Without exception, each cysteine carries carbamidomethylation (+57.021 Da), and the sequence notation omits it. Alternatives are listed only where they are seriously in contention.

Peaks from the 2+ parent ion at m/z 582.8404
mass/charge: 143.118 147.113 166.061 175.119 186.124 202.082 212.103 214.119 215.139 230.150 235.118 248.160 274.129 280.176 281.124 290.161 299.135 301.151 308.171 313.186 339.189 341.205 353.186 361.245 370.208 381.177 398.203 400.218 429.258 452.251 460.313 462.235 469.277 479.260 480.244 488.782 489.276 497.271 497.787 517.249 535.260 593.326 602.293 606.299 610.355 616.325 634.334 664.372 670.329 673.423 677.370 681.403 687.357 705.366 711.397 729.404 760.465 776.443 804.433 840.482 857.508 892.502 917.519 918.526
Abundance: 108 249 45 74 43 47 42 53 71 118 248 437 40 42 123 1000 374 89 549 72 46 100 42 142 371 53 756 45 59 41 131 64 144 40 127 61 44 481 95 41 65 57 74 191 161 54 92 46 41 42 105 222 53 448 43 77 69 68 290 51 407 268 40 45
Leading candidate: GIHPSNVVITK - secure
Modifications: none
Chemical formula: C52H89N15O15
Theoretical neutral mass: 1163.6663 Da
Error: -0.0 ppm
Bond coverage: 8 of 10
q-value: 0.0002
Measured neutral mass: 1163.666 Da
Residues the ladder does not order: G1-I2, P4-S5
Annotation: 290.16 is b3-H2O, 398.20 is int. PSNV, 308.17 is b3, 497.27 is int. PSNVV, 705.37 is b7, 248.16 is y2, 857.51 is y8, 299.14 is int. PSN, 804.43 is b8, 147.11 is y1, 235.12 is int. HP, 606.30 is b6, 610.36 is int. PSNVVI, 361.25 is y3, 460.31 is y4, 281.12 is int. PSN-H2O, 230.15 is y2-H2O, 143.12 is a2, 677.37 is a7, 497.79 is y9(2+), 301.15 is int. SNV, 313.19 is int. NVV, 215.14 is int. IT, 776.44 is a8, 488.78 is y9-H2O(2+), 429.26 is y8(2+), 214.12 is int. NV, 687.36 is b7-H2O, 840.48 is y8-NH3, 202.08 is int. SN, 400.22 is int. SNVV, 918.53 is b9+i, 489.28 is y9-NH3(2+), 186.12 is int. NV-CO, 280.18 is a3, 673.42 is y6, 353.19 is b7(2+), 917.52 is b9

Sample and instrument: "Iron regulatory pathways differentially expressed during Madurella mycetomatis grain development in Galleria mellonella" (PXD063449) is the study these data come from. Sampled organism(s): Madurella mycetomatis. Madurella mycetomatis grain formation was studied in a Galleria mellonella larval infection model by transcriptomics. The protein sample was treated with trypsin for digestion. Fragment spectra were generated by HCD and measured on Q Exactive.